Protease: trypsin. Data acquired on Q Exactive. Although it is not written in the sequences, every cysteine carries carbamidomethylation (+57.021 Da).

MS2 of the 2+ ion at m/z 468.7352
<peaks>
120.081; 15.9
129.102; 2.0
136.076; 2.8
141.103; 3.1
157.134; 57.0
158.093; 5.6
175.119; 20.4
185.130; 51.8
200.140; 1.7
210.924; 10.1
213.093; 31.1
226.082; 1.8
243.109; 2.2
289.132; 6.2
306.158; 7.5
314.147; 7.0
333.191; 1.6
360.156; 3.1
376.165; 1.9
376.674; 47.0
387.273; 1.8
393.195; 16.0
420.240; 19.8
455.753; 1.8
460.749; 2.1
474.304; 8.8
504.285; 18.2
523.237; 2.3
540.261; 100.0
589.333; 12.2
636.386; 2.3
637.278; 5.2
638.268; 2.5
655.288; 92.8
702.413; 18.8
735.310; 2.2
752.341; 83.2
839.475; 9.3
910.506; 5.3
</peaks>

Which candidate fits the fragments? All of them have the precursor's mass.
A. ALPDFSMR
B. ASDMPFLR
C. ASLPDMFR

Answer: A

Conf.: firm, 99%
Ions assigned:
- immonium F, 120.081
- a2, 157.134
- y1-NH3, 158.093
- y1, 175.119
- b2, 185.130
- y2-NH3, 289.132
- y2, 306.158
- int PDF, 360.156
- y3-NH3, 376.165
- y6++, 376.674
- y3, 393.195
- y4-NH3, 523.237
- y4, 540.261
- y5-H2O, 637.278
- y5-NH3, 638.268
- y5, 655.288
- y6-NH3, 735.310
- y6, 752.341
Further peaks fit a co-eluting peptide: LVADPAHIDSVLR/3 at m/z 469.27, with y3 387.273, y4 474.304, y5 589.333, y6 702.413, y7 839.475, y8 910.506